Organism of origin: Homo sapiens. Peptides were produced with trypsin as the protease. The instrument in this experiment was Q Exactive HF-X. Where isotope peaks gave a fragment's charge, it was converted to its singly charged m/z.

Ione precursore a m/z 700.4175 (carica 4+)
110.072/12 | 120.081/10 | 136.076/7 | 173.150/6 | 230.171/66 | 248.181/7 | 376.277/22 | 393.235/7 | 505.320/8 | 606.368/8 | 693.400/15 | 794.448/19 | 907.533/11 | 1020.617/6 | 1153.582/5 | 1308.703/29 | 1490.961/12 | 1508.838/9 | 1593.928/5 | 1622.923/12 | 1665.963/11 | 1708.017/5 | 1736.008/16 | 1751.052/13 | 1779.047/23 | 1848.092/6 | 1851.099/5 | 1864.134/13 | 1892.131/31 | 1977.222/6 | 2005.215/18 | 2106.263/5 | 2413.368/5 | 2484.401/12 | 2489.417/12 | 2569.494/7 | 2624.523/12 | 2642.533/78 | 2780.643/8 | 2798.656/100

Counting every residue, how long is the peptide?
Residues: 15.

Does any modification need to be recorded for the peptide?
Yes - a TMT 6/10/11-plex tag on the N-terminus, a TMT 6/10/11-plex tag on K4, a TMT 6/10/11-plex tag on K7 and a TMT 6/10/11-plex tag on K15.

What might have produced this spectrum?
[TMT6plex]-YQEK[TMT6plex]WDK[TMT6plex]LLLTSTEK[TMT6plex] - 0.99

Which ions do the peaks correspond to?
136.076 (imm(Y)), 230.171 (whole tag), 376.277 (y1), 393.235 (b1), 505.320 (y2), 606.368 (y3), 693.400 (y4), 794.448 (y5), 907.533 (y6), 1020.617 (y7), 1308.703 (b6), 1490.961 (y9), 1665.963 (b7), 1751.052 (a8), 1779.047 (b8), 1864.134 (a9), 1892.131 (b9), 1977.222 (a10), 2005.215 (b10), 2106.263 (b11), 2798.656 (precursor)

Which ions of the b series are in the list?
b1, b6, b7, b8, b9, b10 and b11.